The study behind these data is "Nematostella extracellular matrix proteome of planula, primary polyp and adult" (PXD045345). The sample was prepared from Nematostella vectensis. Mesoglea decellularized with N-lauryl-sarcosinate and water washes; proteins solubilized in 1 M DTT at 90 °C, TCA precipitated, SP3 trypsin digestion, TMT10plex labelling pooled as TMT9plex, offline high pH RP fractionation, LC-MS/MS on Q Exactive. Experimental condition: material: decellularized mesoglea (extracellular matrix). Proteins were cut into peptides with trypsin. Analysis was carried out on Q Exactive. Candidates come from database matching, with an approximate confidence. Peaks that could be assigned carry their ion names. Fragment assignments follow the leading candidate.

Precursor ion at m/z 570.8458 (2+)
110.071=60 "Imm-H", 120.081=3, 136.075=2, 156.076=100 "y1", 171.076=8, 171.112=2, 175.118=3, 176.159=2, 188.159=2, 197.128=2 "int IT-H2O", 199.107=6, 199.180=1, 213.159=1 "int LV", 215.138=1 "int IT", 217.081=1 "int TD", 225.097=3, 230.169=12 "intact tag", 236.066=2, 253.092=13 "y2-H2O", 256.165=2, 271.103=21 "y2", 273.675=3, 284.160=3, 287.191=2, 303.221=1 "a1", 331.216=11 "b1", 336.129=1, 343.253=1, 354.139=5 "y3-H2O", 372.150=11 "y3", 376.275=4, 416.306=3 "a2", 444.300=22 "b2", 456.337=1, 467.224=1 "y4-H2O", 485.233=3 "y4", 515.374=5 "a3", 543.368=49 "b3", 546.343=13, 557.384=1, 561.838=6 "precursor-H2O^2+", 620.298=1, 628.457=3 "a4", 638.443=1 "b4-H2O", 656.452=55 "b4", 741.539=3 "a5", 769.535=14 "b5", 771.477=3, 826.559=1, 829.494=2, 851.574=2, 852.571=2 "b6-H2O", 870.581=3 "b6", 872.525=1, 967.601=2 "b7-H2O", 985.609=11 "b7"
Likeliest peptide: [+229.1629]-TLVLITDH
Chance of being right: 99%
Close rivals: nothing close
Modified residues: a TMT 6/10/11-plex tag on the N-terminus
Molecular formula: C49[13C]4H90N11[15N]O15
Calculated monoisotopic mass: 1139.6753 Da
Mass error: +1.5 ppm
Backbone bonds with an ion: 7 of 7
Source protein: VWFA domain-containing protein (NEMVEDRAFT_v1g207953, A7S7E3)
Species: Nematostella vectensis
Cleavage: one end was not made by the enzyme
Order taken from the database: none